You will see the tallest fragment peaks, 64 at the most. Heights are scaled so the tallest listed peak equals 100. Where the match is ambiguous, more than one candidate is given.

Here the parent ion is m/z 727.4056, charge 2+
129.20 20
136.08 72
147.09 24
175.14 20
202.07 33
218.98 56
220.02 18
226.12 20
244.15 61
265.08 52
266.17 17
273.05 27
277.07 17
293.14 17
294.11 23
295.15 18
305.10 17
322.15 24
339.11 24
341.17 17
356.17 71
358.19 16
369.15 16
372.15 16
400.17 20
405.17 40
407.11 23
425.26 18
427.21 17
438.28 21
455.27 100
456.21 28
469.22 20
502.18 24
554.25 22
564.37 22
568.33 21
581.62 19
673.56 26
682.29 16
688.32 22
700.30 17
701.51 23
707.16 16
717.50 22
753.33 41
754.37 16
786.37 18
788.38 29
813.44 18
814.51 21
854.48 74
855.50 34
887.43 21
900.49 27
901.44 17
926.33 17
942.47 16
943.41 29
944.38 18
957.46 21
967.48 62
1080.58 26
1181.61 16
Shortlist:
#1 NSATILTANLPNPK [99%]
Mods: none; Precursor mass error: +2.1 ppm; Explained intensity: 42%; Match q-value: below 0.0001; Neutral mass: 1452.797 Da; Residues the ladder does not order: N1-S2
Explained peaks:
  147.09 y1
  244.15 y2
  358.19 y3
  455.27 y4
  568.33 y5
  682.29 y6
  753.33 y7
  854.48 y8
  967.48 y9
  1080.58 y10
  1181.61 y11
  202.07 b2
  273.05 b3
  701.51 b7
  226.12 y2-H2O
  341.17 y3-NH3
  356.17 b4-H2O
  469.22 b5-H2O
  456.21 y4 isotope
  855.50 y8 isotope

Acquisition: In terms of species, the sample is from Trichodesmium erythraeum IMS101. Sample details: strain: IMS101. Digestion of the proteins employed trypsin. The instrument used was Orbitrap Fusion. Fragment masses are of low resolution, good to about 0.5 m/z.